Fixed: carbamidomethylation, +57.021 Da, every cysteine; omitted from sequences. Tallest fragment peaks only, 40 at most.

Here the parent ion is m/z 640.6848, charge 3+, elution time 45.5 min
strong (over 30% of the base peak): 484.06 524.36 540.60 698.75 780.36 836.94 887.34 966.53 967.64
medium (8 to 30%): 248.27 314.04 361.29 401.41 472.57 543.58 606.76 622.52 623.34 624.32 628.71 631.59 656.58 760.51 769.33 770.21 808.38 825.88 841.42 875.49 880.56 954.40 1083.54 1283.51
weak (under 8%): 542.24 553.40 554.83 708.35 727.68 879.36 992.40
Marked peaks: 248.27 = y(2), 361.29 = y(3), 484.06 = y(8) 2+, 524.36 = y(4), 540.60 = y(9) 2+, 542.24 = b(12) 2+, 606.76 = b(13) 2+, 698.75 = b(15) 2+, 708.35 = y(6), 760.51 = y(15)-H2O 2+, 769.33 = y(15) 2+, 780.36 = b(16) 2+, 825.88 = y(16) 2+, 836.94 = b(17) 2+, 841.42 = b(10), 875.49 = y(17) 2+, 887.34 = b(18) 2+, 954.40 = b(11), 966.53 = y(8), 967.64 = y(8) isotope, 1083.54 = b(12)
Candidate: VAVIGGGDTALEEALYLTK
ID confidence: high, 99%
Modified residues: none
Elemental formula: C86H142N20O29
Precursor mass error: +3.9 ppm
Matched intensity: 77%
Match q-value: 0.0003
Source protein: Thioredoxin reductase (trxB, A0ABY6HH66)
Protein positions: 145-163
Precursor neutral mass: 1919.033 Da

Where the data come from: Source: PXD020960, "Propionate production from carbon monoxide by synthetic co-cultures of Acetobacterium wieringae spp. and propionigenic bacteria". The study covers Acetobacterium wieringae and Anaerotignum neopropionicum DSM 3847. Experimental condition: strain: Acetobacterium wieringae strain JM + Anaerotignum neopropionicum DSM 3847; material: cell pellet; treatment: carbon monoxide with 20 mM acetate; medium: basal medium with 1 mM formate, 0.1 g/L yeast extract, 20 mM acetate, CO/N2/CO2 (50:30:20) headspace; time: day 4; extract: SDS lysate, in-gel trypsin digest; fraction: gel slice 1. Protease used: trypsin. The mass spectrometer used was LTQ Orbitrap, with CID as the fragmentation method. MS2 resolution: low (0.5 m/z tolerance).